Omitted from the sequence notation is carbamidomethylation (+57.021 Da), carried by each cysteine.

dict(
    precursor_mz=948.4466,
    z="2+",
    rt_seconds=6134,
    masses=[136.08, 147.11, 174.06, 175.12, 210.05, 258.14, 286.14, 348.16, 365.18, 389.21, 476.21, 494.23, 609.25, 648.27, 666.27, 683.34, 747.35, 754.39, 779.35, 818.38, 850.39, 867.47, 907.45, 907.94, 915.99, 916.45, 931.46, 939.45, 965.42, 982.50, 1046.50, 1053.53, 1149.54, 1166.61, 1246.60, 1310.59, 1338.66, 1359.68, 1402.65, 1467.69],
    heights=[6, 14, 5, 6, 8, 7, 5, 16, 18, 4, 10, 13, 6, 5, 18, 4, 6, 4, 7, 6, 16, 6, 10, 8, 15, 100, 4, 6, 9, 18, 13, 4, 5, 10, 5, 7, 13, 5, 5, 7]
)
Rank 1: RM[Oxidation]SQEVAIDALGDEW[Dioxidation]K - good, 90%
Share of listed intensity explained: 50%
Bonds covered: 11 of 15
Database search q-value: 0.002
Source protein: Small ribosomal subunit protein eS6 (rps-6, Q9NEN6)
Location: 31-46
Protein's organism: Caenorhabditis elegans
Residues whose order the peaks leave open: R1-E5
Labelled peaks: {"147.11": "y1", "286.14": "int LGD", "348.16": "y2-NH3", "365.18": "y2", "476.21": "y3-H2O", "494.23": "y3", "609.25": "y4", "648.27": "b5", "666.27": "y5", "683.34": "b6-CH4SO", "747.35": "b6", "779.35": "y6", "818.38": "b7", "850.39": "y7", "867.47": "b8-CH4SO", "931.46": "b8", "939.45": "parent-H2O++", "965.42": "y8", "1046.50": "b9", "1053.53": "b10-CH4SO", "1149.54": "y10", "1166.61": "b11-CH4SO", "1338.66": "b13-CH4SO", "1402.65": "b13"}

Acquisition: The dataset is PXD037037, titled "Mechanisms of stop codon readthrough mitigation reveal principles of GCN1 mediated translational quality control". Species in the dataset: Caenorhabditis elegans and Homo sapiens. enzyme=trypsin. Spectra were recorded on Q Exactive HF using HCD fragmentation.